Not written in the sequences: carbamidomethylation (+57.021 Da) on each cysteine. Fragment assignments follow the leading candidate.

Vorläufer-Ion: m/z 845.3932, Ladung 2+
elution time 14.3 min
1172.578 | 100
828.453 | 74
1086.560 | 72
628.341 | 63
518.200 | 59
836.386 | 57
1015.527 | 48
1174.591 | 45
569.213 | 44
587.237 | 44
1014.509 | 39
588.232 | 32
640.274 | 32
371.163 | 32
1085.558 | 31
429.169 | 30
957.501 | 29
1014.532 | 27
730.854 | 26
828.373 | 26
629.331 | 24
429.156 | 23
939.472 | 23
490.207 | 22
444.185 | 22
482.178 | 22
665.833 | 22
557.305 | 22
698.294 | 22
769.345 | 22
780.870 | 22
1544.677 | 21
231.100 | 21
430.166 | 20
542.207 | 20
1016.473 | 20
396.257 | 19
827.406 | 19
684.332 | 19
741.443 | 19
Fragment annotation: y(5) (557.305), y(6) +A (628.341), y(8) +SI (828.453), y(9) +E (957.501), y(10) +G (1014.532), y(11) +A (1085.558), y(12) +S (1172.578), y(14)++ +SA (665.833), y(16)++ +TE (780.870), b(2) +ET (231.100), b(5) +ESA (518.200), y(9)-H2O (939.472), b(4)-H2O (429.156), b(6)-H2O (587.237), p-H2O++ (836.386)
Best hit: ETESASAGESIASSHVK - secure, 99%
PTMs: none; Chemical formula: C68H112N20O30; Precursor mass error: -8.0 ppm; Bond coverage: 10 of 16; From protein: Very large A-kinase anchor protein (CRYBG3, Q68DQ2); Location: 530-546; Taxon: Homo sapiens; Precursor neutral mass: 1688.772 Da; Order not shown by the fragments: S4-A5, S10-I11, S13-K17

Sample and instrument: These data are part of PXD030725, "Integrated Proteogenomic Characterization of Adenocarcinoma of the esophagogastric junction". Sample from Homo sapiens. The sample: material: esophagogastric junction tissue. Peptides were generated by digestion with trypsin. The mass spectrometer was autoflex.